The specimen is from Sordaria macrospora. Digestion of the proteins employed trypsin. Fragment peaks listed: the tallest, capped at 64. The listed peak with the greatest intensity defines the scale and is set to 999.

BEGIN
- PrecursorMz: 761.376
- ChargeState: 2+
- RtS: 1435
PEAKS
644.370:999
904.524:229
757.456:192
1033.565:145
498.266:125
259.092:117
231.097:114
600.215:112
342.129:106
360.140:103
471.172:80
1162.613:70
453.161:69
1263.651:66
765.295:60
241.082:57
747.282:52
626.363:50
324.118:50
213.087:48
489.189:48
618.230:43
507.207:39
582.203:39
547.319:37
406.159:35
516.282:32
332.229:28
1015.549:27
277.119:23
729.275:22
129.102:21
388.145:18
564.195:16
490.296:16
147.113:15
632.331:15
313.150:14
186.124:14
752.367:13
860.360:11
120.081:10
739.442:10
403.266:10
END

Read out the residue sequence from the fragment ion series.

The 2+ precursor ion, m/z 761.376, has neutral mass 1520.737 Da.

y ions: C-terminus first, starting mass water plus a proton (19.018):
y1 147.113: +128.095 = K
y3 332.229: +185.116 = tentatively G + K, order unknown
y4 403.266: +71.037 = A
y5 490.296: +87.030 = S
y6 547.319: +57.023 = G
y7 644.370: +97.051 = P
y8 757.456: +113.086 = L/I
y9 904.524: +147.068 = F
y10 1033.565: +129.041 = E
y11 1162.613: +129.048 = E
y12 1263.651: +101.038 = T
Last y ion to whole peptide (MH+): 258.09 = a mass that would fit E + E

From a start of one proton (1.007), the b ions read from the N-terminal end:
b2 259.092: +258.085 = a mass that would fit E + E
b3 360.140: +101.048 = T
b4 489.189: +129.049 = E
b5 618.230: +129.041 = E
b6 765.295: +147.065 = F

What the steps support is {258.085}TEEFLPGSA{185.116}K; they leave the rest open. Each L may be isoleucine.

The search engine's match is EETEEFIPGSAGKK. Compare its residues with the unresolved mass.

The gap of 258.085 is EE, calculated 258.085.
The gap of 185.116 is GK, calculated 185.116.
Peptide mass: 1520.736 Da (calculated).

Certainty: 99%
Fragment assignments: 120.081 -> immonium F | 129.102 -> y1-H2O | 147.113 -> y1 | 186.124 -> internal-GK | 231.097 -> a2 | 241.082 -> b2-H2O | 259.092 -> b2 | 277.119 -> internal-EF | 313.150 -> internal-PGSA | 332.229 -> y3 | 342.129 -> b3-H2O | 360.140 -> b3 | 403.266 -> y4 | 406.159 -> internal-EEF | 471.172 -> b4-H2O | 489.189 -> b4 | 490.296 -> y5 | 498.266 -> internal-PGSAGK | 507.207 -> internal-TEEF | 547.319 -> y6 | 600.215 -> b5-H2O | 618.230 -> b5 | 626.363 -> y7-H2O | 632.331 -> y12 2+ | 644.370 -> y7 | 739.442 -> y8-H2O | 747.282 -> b6-H2O | 752.367 -> p-H2O 2+ | 757.456 -> y8 | 765.295 -> b6 | 860.360 -> b7-H2O | 904.524 -> y9 | 1015.549 -> y10-H2O | 1033.565 -> y10 | 1162.613 -> y11 | 1263.651 -> y12